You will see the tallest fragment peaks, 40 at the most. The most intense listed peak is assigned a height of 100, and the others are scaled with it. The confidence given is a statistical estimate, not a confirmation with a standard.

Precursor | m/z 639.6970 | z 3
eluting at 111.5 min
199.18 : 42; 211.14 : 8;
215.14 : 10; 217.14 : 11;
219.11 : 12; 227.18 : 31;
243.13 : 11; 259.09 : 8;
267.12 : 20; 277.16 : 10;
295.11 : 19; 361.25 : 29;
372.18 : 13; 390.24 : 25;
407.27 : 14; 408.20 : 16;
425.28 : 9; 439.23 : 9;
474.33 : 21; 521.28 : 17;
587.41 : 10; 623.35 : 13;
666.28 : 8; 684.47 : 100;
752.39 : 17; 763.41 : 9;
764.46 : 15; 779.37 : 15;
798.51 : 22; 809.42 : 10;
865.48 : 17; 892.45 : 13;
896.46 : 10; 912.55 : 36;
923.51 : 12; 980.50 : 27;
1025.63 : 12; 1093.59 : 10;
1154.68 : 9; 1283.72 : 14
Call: ILYMIEEINNPLITIK (confidence 99%)
Modifications: none
Calculated monoisotopic mass: 1916.0693 Da
Precursor mass error: -0.1 ppm
Explained intensity: 72%
Ions assigned: 199.18: a2 | 211.14: PL internal | 215.14: IT internal | 227.18: b2 | 243.13: IE internal | 259.09: EE internal | 267.12: YM-CO internal | 277.16: LY internal | 295.11: YM internal | 361.25: y3 | 372.18: IEE internal | 390.24: b3 | 408.20: LYM internal | 425.28: PLIT internal | 474.33: y4 | 521.28: b4 | 587.41: y5 | 684.47: y6 | 763.41: b6 | 798.51: y7 | 892.45: b7 | 912.55: y8 | 1025.63: y9 | 1154.68: y10 | 1283.72: y11
Probably mixed in: LALDLEIATYR, 2+, precursor 639.36. Ions: 439.23: y3 | 623.35: y5 | 752.39: y6 | 865.48: y7 | 980.50: y8 | 1093.59: y9

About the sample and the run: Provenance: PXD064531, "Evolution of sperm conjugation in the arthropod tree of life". Conditions of this sample: organism: Cuerna striata; material: spermatostyles (pooled from several males); extract: SDS-PAGE gel slice, in-gel tryptic digest; fraction: gel slice 2. Digest: trypsin. The instrument in this experiment was Orbitrap Fusion Lumos.